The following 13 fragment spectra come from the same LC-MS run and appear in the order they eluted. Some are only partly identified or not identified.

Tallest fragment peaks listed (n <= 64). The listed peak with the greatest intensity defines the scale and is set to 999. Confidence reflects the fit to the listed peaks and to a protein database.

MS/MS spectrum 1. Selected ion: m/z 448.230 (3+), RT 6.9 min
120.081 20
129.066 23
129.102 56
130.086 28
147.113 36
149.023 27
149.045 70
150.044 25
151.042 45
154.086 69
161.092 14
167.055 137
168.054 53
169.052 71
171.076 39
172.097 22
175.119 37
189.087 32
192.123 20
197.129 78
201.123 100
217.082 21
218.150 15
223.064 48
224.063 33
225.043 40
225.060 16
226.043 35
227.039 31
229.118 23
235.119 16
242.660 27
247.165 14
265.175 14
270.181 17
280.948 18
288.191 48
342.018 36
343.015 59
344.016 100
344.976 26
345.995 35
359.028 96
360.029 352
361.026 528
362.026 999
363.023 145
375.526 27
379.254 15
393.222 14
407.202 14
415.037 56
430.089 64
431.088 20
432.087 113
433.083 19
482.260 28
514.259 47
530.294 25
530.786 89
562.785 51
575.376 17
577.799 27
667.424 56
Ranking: no peptide assigned

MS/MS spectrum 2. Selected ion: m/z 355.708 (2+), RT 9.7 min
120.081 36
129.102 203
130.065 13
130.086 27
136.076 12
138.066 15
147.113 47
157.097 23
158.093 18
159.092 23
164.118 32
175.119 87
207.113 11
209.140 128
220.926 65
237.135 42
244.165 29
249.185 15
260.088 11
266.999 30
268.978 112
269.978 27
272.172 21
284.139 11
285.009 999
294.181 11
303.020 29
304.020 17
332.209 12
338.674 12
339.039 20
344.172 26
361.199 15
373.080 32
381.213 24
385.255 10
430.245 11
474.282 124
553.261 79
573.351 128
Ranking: {"HAARAGK": 0.50}
Annotated peaks: 147.113 [y1+]; 573.351 [y6+]; 129.102 [y1-H2O+]; 130.086 [y1-NH3+]

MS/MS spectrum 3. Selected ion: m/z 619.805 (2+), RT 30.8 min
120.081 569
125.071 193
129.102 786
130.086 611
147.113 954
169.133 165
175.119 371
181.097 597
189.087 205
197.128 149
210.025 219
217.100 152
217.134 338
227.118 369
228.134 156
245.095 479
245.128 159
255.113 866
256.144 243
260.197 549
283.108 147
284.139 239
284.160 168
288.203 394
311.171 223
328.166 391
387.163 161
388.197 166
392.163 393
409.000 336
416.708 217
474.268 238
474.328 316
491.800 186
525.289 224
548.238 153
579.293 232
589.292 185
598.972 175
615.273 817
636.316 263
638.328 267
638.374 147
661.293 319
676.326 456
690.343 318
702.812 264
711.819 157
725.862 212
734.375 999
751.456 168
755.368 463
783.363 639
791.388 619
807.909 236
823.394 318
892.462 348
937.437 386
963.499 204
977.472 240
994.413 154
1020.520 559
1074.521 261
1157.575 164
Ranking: {"STLNFSGEDLR": 0.90}
Molecular formula: C52H83N15O20 | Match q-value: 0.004 | Residues the ladder does not order: S1-T2, G7-D9
Annotated peaks: 175.119 [y1+]; 288.203 [y2+]; 589.292 [y5+]; 676.326 [y6+]; 823.394 [y7+]; 937.437 [y8+]; 189.087 [b2+]; 284.160 [b3-H2O+]; 120.081 [immonium F]

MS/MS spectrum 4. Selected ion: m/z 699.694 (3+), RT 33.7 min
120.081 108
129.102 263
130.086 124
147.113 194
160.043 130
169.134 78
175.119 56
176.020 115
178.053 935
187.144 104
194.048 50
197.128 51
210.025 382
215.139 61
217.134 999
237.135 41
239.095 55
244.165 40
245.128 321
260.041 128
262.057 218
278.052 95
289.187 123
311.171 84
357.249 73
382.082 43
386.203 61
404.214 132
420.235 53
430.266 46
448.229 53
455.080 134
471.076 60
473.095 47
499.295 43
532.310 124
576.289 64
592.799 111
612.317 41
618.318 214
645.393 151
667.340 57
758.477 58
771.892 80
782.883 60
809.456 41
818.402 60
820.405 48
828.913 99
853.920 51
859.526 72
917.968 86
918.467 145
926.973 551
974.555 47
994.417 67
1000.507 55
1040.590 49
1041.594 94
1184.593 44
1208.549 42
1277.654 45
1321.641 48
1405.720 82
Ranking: {"PFPVNHGASSEDTLLKDAAK": 0.99}
Molecular formula: C92H145N25O31 | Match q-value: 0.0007 | Residues the ladder does not order: P3-V4, G7-A8, S9-E11
Annotated peaks: 147.113 [y1+]; 289.187 [y3+]; 404.214 [y4+]; 532.310 [y5+]; 645.393 [y6+]; 758.477 [y7+]; 859.526 [y8+]; 430.266 [y8++]; 974.555 [y9+]; 1277.654 [y12+]; 1405.720 [y14+]; 771.892 [y15++]; 828.913 [y16++]; 926.973 [y18++]; 618.318 [y18+++]; 1000.507 [y19++]; 667.340 [y19+++]; 245.128 [b2+]; 820.405 [b8+]; 129.102 [y1-H2O+]; 130.086 [y1-NH3+]; 386.203 [y4-H2O+]; 917.968 [y18-H2O++]; 918.467 [y18-NH3++]; 217.134 [a2+]; 169.134 [int(PV-CO)]; 187.144 [int(TL-CO)]; 197.128 [int(PV)]; 215.139 [int(TL)]; 311.171 [int(PVN)]; 448.229 [int(PVNH)]; 576.289 [int(PVNHGA)]; 120.081 [immonium F]

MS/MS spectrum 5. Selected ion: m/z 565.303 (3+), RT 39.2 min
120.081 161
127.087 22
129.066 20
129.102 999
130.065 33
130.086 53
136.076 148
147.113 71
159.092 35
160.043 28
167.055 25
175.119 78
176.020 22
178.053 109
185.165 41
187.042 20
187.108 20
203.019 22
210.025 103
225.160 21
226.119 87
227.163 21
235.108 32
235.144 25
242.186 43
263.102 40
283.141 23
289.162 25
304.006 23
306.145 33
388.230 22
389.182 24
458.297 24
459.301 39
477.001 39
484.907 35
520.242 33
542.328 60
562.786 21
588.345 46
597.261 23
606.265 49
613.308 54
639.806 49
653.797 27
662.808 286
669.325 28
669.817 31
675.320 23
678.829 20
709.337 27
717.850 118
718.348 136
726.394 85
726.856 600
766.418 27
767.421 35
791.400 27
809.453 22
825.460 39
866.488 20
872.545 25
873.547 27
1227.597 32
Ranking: {"LKPQYLEELPGQLK with a potassium ion in place of a proton (+37.956 Da); the site is not settled": 0.40}
Annotated peaks: 147.113 [y1+]; 542.328 [y5+]; 1227.597 [y10+]; 726.856 [y12++]; 484.907 [y12+++]; 242.186 [b2+]; 520.242 [b8++]; 717.850 [b12++]; 129.102 [y1-H2O+]; 130.086 [y1-NH3+]; 669.325 [y11-H2O++]; 669.817 [y11-NH3++]; 718.348 [y12-NH3++]; 225.160 [b2-NH3+]; 709.337 [b12-NH3++]; 283.141 [int(PGQ)]; 389.182 [int(PQY)]; 136.076 [immonium Y]

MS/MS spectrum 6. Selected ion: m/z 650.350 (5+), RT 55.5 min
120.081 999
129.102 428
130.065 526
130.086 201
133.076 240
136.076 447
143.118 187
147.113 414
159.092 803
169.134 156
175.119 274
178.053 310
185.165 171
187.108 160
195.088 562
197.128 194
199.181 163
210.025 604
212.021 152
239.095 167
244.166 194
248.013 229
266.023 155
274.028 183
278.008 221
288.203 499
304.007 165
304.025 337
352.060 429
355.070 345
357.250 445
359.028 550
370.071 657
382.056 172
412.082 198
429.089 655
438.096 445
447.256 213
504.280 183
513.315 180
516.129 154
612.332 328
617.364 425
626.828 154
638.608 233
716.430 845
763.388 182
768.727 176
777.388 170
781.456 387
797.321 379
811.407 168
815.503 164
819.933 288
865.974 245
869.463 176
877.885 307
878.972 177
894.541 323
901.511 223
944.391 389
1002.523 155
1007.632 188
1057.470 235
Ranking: {"TGLNALHQAVHPIHGLAWTDGNQVVLTDLR via the M+1 peak": 0.85}
Molecular formula: C144H228N44O42 | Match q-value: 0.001 | Residues the ladder does not order: T1-A17, W18-N22, T27-D28
Annotated peaks: 175.119 [y1+]; 288.203 [y2+]; 504.280 [y4+]; 617.364 [y5+]; 716.430 [y6+]; 815.503 [y7+]; 865.974 [b17++]; 768.727 [b22+++]; 811.407 [b23+++]; 244.166 [a3+]; 159.092 [immonium W]

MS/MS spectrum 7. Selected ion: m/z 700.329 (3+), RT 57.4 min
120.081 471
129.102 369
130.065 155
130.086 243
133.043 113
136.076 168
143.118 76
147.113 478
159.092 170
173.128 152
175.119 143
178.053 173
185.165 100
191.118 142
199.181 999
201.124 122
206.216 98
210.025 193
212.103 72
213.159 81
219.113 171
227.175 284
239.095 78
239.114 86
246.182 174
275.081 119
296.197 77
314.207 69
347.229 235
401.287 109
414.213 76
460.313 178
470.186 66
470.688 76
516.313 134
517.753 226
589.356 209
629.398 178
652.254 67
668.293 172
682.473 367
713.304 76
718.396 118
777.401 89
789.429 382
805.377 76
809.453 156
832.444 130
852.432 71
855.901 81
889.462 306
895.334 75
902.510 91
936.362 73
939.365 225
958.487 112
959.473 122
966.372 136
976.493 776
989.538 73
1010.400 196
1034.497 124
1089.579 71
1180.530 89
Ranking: {"LISLTDENALSGNEELTVK plus an iron(III) ion in place of three protons (+52.911 Da), site not determined": 0.90}
Annotated peaks: 147.113 [y1+]; 246.182 [y2+]; 347.229 [y3+]; 460.313 [y4+]; 589.356 [y5+]; 718.396 [y6+]; 832.444 [y7+]; 889.462 [y8+]; 976.493 [y9+]; 1089.579 [y10+]; 227.175 [b2+]; 314.207 [b3+]; 939.365 [b8+]; 1010.400 [b9+]; 129.102 [y1-H2O+]; 130.086 [y1-NH3+]; 958.487 [y9-H2O+]; 959.473 [y9-NH3+]; 296.197 [b3-H2O+]; 199.181 [a2+]; 173.128 [int(IS-CO)]; 201.124 [int(IS)]

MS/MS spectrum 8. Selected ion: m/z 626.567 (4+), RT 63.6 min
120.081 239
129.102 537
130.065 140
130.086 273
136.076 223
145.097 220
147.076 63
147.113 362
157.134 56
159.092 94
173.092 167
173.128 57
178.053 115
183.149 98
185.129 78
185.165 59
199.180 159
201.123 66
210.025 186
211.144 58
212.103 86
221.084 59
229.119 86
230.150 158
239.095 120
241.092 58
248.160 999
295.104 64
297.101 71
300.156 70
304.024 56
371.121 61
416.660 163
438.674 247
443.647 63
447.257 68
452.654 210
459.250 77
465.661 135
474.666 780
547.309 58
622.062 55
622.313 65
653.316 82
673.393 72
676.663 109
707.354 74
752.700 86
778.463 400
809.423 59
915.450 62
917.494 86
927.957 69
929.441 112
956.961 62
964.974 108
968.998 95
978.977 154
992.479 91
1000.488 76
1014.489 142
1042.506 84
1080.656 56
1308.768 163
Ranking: {"TATESFASDPILYRPVAVALDTK plus a calcium ion in place of two protons (+37.947 Da), site not determined": 0.40}
Annotated peaks: 147.113 [y1+]; 248.160 [y2+]; 547.309 [y5+]; 673.393 [y12++]; 778.463 [y14++]; 173.092 [b2+]; 929.441 [b17++]; 978.977 [b18++]; 1014.489 [b19++]; 129.102 [y1-H2O+]; 130.086 [y1-NH3+]; 230.150 [y2-H2O+]; 459.250 [y4-NH3+]; 145.097 [a2+]; 622.062 [prec-H2O++++]; 622.313 [prec-NH3++++]; 157.134 [int(AL-CO)]; 183.149 [int(PI-CO)]; 185.129 [int(AL)]; 201.123 [int(LD-CO)]; 211.144 [int(PI)]; 229.119 [int(LD)]; 300.156 [int(ALD)]; 120.081 [immonium F]; 136.076 [immonium Y]

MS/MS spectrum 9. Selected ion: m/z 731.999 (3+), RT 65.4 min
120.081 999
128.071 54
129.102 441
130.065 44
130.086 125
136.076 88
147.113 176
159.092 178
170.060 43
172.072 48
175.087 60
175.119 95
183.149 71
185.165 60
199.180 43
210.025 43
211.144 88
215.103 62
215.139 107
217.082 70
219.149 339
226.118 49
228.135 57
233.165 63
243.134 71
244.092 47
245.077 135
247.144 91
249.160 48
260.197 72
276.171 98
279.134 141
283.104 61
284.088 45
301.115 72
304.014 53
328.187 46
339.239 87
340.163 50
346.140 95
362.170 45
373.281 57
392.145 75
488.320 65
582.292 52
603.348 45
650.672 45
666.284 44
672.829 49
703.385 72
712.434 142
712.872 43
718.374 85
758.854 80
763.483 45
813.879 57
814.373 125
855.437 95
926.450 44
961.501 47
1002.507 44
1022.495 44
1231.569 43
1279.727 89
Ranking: {"N(deam)TFWQGDIDNFHDDVTLR": 0.95}
Molecular formula: C97H136N26O33 | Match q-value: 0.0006 | Residues the ladder does not order: N1-T2, F3-Q5, G6-D7, D9-N10, V15-L17
Annotated peaks: 175.119 [y1+]; 488.320 [y4+]; 603.348 [y5+]; 718.374 [y6+]; 855.437 [y7+]; 1002.507 [y8+]; 1231.569 [y10+]; 672.829 [y11++]; 758.854 [y13++]; 217.082 [b2+]; 813.879 [y14-H2O++]; 814.373 [y14-NH3++]; 346.140 [b3-H2O+]; 301.115 [int(QGD)]; 120.081 [immonium F]; 159.092 [immonium W]

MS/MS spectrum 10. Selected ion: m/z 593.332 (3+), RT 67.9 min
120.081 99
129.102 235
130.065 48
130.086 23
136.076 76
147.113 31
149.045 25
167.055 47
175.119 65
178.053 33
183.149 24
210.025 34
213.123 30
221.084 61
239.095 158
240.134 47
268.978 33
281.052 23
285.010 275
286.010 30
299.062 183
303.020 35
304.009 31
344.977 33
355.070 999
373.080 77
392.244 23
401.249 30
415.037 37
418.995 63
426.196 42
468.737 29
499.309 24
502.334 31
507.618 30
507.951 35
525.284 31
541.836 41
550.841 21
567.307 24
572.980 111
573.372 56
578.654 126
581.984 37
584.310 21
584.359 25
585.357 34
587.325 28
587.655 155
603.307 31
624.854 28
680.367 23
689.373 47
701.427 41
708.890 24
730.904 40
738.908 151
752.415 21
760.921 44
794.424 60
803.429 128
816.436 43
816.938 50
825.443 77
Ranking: {"KEVEVVEIIQATIIR, carrying a potassium ion in place of a proton (+37.956 Da) at an undetermined site": 0.90}
Annotated peaks: 175.119 [y1+]; 502.334 [y4+]; 573.372 [y5+]; 701.427 [y6+]; 760.921 [y13++]; 507.618 [y13+++]; 825.443 [y14++]; 426.196 [b7++]; 603.307 [b10++]; 752.415 [y13-NH3++]; 816.436 [y14-H2O++]; 816.938 [y14-NH3++]; 240.134 [b2-H2O+]; 567.307 [b5-H2O+]; 587.325 [prec-H2O+++]; 587.655 [prec-NH3+++]; 507.951 [y13+++ M+1]

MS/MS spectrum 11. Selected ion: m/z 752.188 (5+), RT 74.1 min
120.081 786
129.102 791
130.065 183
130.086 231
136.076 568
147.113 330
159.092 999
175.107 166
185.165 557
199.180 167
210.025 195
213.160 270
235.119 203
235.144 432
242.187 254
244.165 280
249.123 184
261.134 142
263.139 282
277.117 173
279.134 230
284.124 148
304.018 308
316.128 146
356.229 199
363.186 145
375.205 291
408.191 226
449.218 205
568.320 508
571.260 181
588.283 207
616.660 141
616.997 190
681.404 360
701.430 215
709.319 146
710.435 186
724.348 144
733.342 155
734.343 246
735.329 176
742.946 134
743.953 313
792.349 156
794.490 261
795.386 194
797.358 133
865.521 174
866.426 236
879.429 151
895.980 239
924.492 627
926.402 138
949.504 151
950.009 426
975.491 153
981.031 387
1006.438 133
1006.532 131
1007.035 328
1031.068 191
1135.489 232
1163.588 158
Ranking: {"VYWPQKDN(deam)SSTFELVLGPDQHAYTLALLGNHLK via the M+1 peak": 0.70, "VYWPQ(deam)KDNSSTFELVLGPDQHAYTLALLGNHLK via the M+1 peak": 0.15}
Annotated peaks, assuming the first: 147.113 [y1+]; 568.320 [y5+]; 681.404 [y6+]; 794.490 [y7+]; 865.521 [y8+]; 895.980 [y16++]; 924.492 [y17++]; 616.660 [y17+++]; 981.031 [y18++]; 263.139 [b2+]; 449.218 [b3+]; 792.349 [b13++]; 129.102 [y1-H2O+]; 130.086 [y1-NH3+]; 242.187 [y2-H2O+]; 235.144 [a2+]; 120.081 [immonium F]; 136.076 [immonium Y]; 159.092 [immonium W]; 616.997 [y17+++ M+1]

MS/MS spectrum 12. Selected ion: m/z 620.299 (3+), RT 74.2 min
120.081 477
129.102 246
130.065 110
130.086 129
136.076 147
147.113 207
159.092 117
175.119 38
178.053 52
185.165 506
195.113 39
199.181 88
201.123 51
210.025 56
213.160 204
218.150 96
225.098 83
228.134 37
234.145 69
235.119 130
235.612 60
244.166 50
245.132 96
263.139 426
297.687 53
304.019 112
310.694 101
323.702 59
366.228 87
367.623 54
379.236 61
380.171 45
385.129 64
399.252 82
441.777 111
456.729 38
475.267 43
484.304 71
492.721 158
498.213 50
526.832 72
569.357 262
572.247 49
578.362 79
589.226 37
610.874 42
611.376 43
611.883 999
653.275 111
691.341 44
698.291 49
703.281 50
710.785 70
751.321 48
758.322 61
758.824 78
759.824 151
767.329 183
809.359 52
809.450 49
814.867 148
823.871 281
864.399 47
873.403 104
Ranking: {"LVILDNYDLASEWAAK plus a calcium ion in place of two protons (+37.947 Da), site not determined": 0.90}
Annotated peaks: 147.113 [y1+]; 218.150 [y2+]; 475.267 [y4+]; 691.341 [y6+]; 653.275 [y11++]; 710.785 [y12++]; 767.329 [y13++]; 823.871 [y14++]; 873.403 [y15++]; 213.160 [b2+]; 129.102 [y1-H2O+]; 130.086 [y1-NH3+]; 201.123 [y2-NH3+]; 758.322 [y13-H2O++]; 814.867 [y14-H2O++]; 864.399 [y15-H2O++]; 185.165 [a2+]; 136.076 [immonium Y]; 159.092 [immonium W]; 758.824 [y13-H2O++ M+1]

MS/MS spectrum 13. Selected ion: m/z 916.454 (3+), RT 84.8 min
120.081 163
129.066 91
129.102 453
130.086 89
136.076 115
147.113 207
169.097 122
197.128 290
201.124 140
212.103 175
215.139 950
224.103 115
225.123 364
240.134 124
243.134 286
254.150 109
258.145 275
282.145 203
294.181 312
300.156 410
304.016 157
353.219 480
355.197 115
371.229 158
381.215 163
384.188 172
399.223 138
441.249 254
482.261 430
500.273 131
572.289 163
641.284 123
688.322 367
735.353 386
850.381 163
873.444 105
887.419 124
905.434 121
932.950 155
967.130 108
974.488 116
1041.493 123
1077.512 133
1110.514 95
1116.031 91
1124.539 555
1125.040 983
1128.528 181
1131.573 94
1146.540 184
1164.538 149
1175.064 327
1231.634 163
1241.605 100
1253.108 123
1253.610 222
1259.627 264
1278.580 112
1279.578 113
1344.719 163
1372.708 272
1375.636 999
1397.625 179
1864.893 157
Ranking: unassigned

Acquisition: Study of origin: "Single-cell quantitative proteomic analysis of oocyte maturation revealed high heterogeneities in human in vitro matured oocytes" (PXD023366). Organism: Homo sapiens. Conditions of this sample: material: oocyte (single cell); time: metaphase II; treatment: in vivo maturation. The digesting enzyme was trypsin. Setup: Q Exactive HF, HCD.